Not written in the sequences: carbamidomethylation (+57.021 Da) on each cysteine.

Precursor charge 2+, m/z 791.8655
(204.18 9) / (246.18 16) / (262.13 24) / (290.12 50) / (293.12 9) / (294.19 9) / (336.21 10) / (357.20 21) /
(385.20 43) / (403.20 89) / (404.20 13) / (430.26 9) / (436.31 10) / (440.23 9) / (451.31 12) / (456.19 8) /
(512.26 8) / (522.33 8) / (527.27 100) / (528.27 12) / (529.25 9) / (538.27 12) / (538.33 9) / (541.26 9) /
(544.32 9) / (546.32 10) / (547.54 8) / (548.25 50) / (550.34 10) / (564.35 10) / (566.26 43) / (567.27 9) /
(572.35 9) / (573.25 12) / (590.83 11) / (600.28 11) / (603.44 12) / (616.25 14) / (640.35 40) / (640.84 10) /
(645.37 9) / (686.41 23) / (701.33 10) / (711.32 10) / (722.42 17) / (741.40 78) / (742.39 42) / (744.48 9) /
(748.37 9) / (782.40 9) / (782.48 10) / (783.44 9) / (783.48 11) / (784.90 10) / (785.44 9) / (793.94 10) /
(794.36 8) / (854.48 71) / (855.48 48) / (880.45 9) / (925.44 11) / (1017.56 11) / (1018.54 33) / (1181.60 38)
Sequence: ECLYYLTIGCYK
How sure: 99%
Lower-ranked matches: none found
Modified residues: only the fixed ones | Molecular formula: C72H107N15O21S2 | Calculated mass: 1581.7207 Da | Precursor error: -2.7 ppm | Bonds covered: 7 of 11 | Source protein: Mitochondrial fission 1 protein (FIS1, P40515) | Position in protein: 78-89 | Taxon: Saccharomyces cerevisiae | Measured neutral mass: 1581.716 Da | Residues the ladder does not order: E1-C2, G9-K12
Peaks accounted for:
(204.18 9) unknown / (246.18 16) unknown / (262.13 24) a(2) / (290.12 50) b(2) / (293.12 9) unknown / (294.19 9) unknown / (336.21 10) unknown / (357.20 21) unknown /
(385.20 43) b(3)-H2O / (403.20 89) b(3) / (404.20 13) b(3) M+1 / (430.26 9) unknown / (436.31 10) unknown / (440.23 9) unknown / (451.31 12) unknown / (456.19 8) unknown /
(512.26 8) unknown / (522.33 8) unknown / (527.27 100) y(4) / (528.27 12) y(4) M+1 / (529.25 9) unknown / (538.27 12) a(4) / (538.33 9) unknown / (541.26 9) unknown /
(544.32 9) unknown / (546.32 10) unknown / (547.54 8) unknown / (548.25 50) b(4)-H2O / (550.34 10) unknown / (564.35 10) unknown / (566.26 43) b(4) / (567.27 9) b(4) M+1 /
(572.35 9) unknown / (573.25 12) unknown / (590.83 11) y(9)++ / (600.28 11) unknown / (603.44 12) unknown / (616.25 14) unknown / (640.35 40) y(5) / (640.84 10) unknown /
(645.37 9) unknown / (686.41 23) unknown / (701.33 10) a(5) / (711.32 10) b(5)-H2O / (722.42 17) unknown / (741.40 78) y(6) / (742.39 42) y(6) M+1 / (744.48 9) unknown /
(748.37 9) unknown / (782.40 9) unknown / (782.48 10) unknown / (783.44 9) unknown / (783.48 11) unknown / (784.90 10) unknown / (785.44 9) unknown / (793.94 10) unknown /
(794.36 8) unknown / (854.48 71) y(7) / (855.48 48) y(7) M+1 / (880.45 9) unknown / (925.44 11) b(7)-H2O / (1017.56 11) y(8) / (1018.54 33) unknown / (1181.60 38) unknown

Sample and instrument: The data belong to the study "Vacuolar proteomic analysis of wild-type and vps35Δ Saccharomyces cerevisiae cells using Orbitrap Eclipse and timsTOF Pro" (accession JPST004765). Origin (species): Saccharomyces cerevisiae. Recorded for this sample: strain: BY4741; material: isolated vacuoles; genotype: vps35 deletion; time: stationary phase. Cleaved with trypsin. The fragment scans are low resolution (about ±0.5 m/z).